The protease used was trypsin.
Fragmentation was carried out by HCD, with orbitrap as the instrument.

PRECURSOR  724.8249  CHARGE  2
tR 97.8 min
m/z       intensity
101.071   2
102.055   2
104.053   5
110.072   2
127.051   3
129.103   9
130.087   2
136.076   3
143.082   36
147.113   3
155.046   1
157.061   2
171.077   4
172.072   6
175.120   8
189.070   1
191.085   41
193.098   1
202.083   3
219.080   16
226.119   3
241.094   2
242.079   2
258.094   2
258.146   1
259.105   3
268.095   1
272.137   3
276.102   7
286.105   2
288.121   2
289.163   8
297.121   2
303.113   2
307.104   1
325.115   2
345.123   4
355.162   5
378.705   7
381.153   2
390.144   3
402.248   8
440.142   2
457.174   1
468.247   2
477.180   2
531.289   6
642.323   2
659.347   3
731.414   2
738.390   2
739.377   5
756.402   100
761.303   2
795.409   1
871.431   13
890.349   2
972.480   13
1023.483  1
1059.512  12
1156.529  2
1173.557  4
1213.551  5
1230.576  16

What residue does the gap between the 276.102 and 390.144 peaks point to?
gap=114.042; residue=asparagine (N); residue mass=114.043

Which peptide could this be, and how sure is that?
1. SMGNSTDPQEINR	very high, 99%

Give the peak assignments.
* 175.120 = y(1)
* 289.163 = y(2)
* 402.248 = y(3)
* 531.289 = y(4)
* 659.347 = y(5)
* 756.402 = y(6)
* 378.705 = y(6)^2
* 871.431 = y(7)
* 972.480 = y(8)
* 1059.512 = y(9)
* 1173.557 = y(10)
* 1230.576 = y(11)
* 219.080 = b(2)
* 276.102 = b(3)
* 390.144 = b(4)
* 477.180 = b(5)
* 272.137 = y(2)-NH3
* 642.323 = y(5)-NH3
* 738.390 = y(6)-H2O
* 739.377 = y(6)-NH3
* 1156.529 = y(10)-NH3
* 1213.551 = y(11)-NH3
* 258.094 = b(3)-H2O
* 191.085 = a(2)
* 172.072 = GN internal
* 189.070 = MG internal
* 202.083 = NS internal
* 226.119 = PQ internal
* 241.094 = GNS-H2O internal
* 259.105 = GNS internal
* 303.113 = MGN internal
* 355.162 = PQE internal
* 468.247 = PQEI internal
* 101.071 = immonium Q
* 102.055 = immonium E
* 104.053 = immonium M

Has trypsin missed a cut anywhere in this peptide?
Zero missed sites.

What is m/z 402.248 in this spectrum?
What appears at m/z 402.248 is y(3), namely the last 3 residues (INR), charge 1+.

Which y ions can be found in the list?
y1, y2, y3, y4, y5, y6, y7, y8, y9, y10 and y11.

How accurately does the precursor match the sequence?
Theoretical m/z 724.8254; mass error -0.6 ppm.